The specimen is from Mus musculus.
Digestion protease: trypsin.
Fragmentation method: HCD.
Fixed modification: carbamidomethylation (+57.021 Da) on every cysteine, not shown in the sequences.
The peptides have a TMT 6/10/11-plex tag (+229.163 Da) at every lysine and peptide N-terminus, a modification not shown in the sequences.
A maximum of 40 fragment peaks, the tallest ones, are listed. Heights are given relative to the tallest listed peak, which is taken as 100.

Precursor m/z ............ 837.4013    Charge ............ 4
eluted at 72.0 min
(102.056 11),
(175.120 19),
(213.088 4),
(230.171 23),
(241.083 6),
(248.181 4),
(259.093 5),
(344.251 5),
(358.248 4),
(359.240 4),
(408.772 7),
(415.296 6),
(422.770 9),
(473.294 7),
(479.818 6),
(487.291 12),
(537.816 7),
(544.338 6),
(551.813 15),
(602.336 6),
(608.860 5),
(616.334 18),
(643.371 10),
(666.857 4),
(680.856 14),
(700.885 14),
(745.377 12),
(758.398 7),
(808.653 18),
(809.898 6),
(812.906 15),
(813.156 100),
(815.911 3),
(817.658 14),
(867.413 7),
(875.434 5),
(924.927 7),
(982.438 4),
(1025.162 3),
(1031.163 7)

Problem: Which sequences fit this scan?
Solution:
* KGAEEEEEEEDDDS[+79.9663]EEEIKAIR: 99%

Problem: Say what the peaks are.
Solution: 175.120 [y1+], 359.240 [y3+], 415.296 [y5++], 479.818 [y6++], 544.338 [y7++], 608.860 [y8++], 358.248 [b3++], 422.770 [b4++], 487.291 [b5++], 551.813 [b6++], 616.334 [b7++], 680.856 [b8++], 745.377 [b9++], 809.898 [b10++], 867.413 [b11++], 924.927 [b12++], 982.438 [b13++], 643.371 [y9-H3PO4++], 700.885 [y10-H3PO4++], 758.398 [y11-H3PO4++], 815.911 [y12-H3PO4++], 812.906 [parent-H3PO4++++], 241.083 [int. EE-H2O], 259.093 [int. EE], 102.056 [immonium E], 230.171 [whole tag]